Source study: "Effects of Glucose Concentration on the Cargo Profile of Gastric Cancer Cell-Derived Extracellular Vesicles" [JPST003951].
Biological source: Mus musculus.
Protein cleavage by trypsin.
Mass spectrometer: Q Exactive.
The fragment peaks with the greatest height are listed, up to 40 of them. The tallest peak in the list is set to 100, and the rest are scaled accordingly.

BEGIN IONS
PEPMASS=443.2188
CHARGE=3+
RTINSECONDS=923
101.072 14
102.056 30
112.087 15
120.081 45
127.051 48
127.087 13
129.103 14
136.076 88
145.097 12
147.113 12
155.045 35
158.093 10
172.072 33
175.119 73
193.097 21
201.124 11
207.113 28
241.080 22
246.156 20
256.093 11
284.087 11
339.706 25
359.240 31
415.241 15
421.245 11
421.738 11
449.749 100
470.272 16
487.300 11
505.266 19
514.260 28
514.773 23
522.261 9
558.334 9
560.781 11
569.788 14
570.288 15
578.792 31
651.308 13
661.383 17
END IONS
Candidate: GNEEGYFVTRR
Chance of being right: 99%
Runners-up: none
Chemical formula: C57H86N18O19 | Intensity explained: 60% | Bond coverage: 4 of 10 | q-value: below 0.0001 | Source protein: Fibulin-2 (Fbln2, P37889) | Residues: 1161-1171 | Organism: Mus musculus | Precursor neutral mass: 1326.635 Da | Residues the ladder does not order: G1-N2, G5-Y6, F7-R10
Peaks accounted for: 449.749 y7²⁺; 136.076 Imm-Y; 175.119 y1; 120.081 Imm-F; 155.045 b2-NH3; 172.072 b2; 578.792 y9²⁺; 102.056 Imm-E; 339.706 y5²⁺; 505.266 y8-H2O²⁺; 661.383 y5-NH3; 415.241 y3-NH3; 570.288 y9-H2O²⁺ isotope; 112.087 Imm-R-NH3; 569.788 y9-H2O²⁺; 284.087 b3-NH3; 201.124 internal VT; 158.093 y1-NH3